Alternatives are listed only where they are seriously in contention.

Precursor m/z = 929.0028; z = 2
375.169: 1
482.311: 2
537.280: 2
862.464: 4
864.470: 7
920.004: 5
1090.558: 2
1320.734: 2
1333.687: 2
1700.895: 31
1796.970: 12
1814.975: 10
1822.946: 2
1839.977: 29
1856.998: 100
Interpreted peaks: 482.311 (y4), 1320.734 (y11), 537.280 (b5), 1090.558 (b10), 920.004 (precursor-H2O++), 1856.998 (precursor)
Matches: {"GPPREPEVVEERPPLR": "about even"}
Neutral mass: 1855.991 Da

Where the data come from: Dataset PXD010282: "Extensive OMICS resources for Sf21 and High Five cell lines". The study's record names Spodoptera frugiperda and Trichoplusia ni. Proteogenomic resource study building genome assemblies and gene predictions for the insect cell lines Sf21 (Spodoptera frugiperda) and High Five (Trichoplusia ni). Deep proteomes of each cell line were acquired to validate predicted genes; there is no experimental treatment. The sample: strain: High Five; material: cells; extract: tryptic peptides, high pH reversed-phase prefractionated; method: MaxQuant Andromeda peak list, HCD FTMS. Cleaved with trypsin. The peak lists were processed by MaxQuant, which moves fragments of known charge to their 1+ m/z.